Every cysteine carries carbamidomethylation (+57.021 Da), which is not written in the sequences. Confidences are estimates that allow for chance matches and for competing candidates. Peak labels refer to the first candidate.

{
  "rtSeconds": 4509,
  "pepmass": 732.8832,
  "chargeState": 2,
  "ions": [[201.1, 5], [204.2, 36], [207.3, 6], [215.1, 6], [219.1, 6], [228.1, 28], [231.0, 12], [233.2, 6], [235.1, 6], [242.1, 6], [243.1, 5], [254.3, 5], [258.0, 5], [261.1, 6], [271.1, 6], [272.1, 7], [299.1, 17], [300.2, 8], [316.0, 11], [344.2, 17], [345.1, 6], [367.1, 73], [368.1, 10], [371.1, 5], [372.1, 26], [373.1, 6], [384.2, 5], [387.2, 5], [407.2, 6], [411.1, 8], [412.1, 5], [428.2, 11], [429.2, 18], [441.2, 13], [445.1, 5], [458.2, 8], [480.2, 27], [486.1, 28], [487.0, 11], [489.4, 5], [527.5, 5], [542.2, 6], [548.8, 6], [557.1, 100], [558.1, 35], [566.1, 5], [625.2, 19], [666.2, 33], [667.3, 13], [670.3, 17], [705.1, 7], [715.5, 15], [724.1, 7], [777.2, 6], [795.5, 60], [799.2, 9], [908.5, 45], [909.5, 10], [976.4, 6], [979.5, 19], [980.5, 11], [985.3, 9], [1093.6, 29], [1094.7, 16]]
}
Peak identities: {"204.2": "y(2) +GK", "367.1": "y(3) +Y", "480.2": "y(4) +L", "666.2": "y(5) +W", "795.5": "y(6) +E", "908.5": "y(7) +L", "979.5": "y(8) +A", "1093.6": "y(9) +N", "372.1": "b(3) +[Gln->pyro-Glu]-QFI", "486.1": "b(4) +N", "557.1": "b(5) +A", "670.3": "b(6) +L", "799.2": "b(7) +E", "985.3": "b(8) +W", "777.2": "y(6)-H2O", "242.1": "b(2)-NH3", "231.0": "a(2)", "344.2": "a(3)", "458.2": "a(4)", "368.1": "y(3) iso1", "373.1": "b(3) iso1", "487.0": "b(4) iso1", "558.1": "b(5) iso1", "667.3": "y(5) iso1", "909.5": "y(7) iso1", "980.5": "y(8) iso1", "1094.7": "y(9) iso1"}
ID: [Gln->pyro-Glu]-QFINALEWLYGK
Conf.: almost certain, 99%
Lower-ranked matches: none close
Calculated mass: 1463.7449 Da
Precursor error: +4.7 ppm
Share of listed intensity explained: 69%
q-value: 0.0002
Source protein: Uncharacterized protein YbbA (ybbA, P55192)
Residues: 234-245
Organism: Bacillus subtilis
Measured neutral mass: 1463.752 Da
Order taken from the database: Q1-I3, G11-K12

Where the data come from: Organism of origin: Bacillus subtilis subsp. subtilis NCIB 3610 = ATCC 6051 = DSM 10. Sample conditions: strain: NCIB 3610; material: pellicle biofilm cells; time: 28 h. The digesting enzyme was trypsin. Fragmentation type: HCD. The fragment scans are low resolution (about ±0.5 m/z).